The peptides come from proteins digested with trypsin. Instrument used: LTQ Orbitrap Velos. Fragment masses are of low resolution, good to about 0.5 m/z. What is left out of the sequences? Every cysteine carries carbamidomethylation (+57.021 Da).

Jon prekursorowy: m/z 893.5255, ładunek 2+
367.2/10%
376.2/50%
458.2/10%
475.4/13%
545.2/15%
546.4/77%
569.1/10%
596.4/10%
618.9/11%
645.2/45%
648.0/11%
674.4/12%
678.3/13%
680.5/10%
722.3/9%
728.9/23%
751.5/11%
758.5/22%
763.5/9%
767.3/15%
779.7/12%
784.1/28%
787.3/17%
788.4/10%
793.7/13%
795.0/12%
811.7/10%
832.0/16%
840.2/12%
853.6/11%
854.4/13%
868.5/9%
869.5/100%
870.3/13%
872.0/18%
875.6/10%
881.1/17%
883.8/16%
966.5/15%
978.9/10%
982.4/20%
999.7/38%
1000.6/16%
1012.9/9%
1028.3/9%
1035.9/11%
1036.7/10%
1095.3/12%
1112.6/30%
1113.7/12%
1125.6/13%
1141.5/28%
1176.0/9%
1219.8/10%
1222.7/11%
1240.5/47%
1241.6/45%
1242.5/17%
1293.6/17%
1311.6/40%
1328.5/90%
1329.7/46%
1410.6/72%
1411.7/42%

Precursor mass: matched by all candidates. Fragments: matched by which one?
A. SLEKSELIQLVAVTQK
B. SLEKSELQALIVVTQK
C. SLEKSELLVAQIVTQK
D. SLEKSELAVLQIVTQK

Pick A, SLEKSELIQLVAVTQK. Matched b and y ions stand at 19 for A, 15 for B, 14 for C and 14 for D.

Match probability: 0.99
Peaks accounted for: y12 = 1328.5, y5 = 546.4, b13 = 1410.6, y3 = 376.2, b11 = 1240.5, y12 M+1 = 1329.7, y11 = 1241.6, y6 = 645.2, b13 M+1 = 1411.7, b12 = 1311.6, y9 = 999.7, y10 = 1112.6, b10 = 1141.5, y13 2+ = 728.9, y7 = 758.5, b12-H2O = 1293.6, b7 = 787.3, y11 M+1 = 1242.5, y9 M+1 = 1000.6, b5 = 545.2, y10 M+1 = 1113.7, b6 = 674.4, b4 = 458.2, b7 M+1 = 788.4, b9 = 1028.3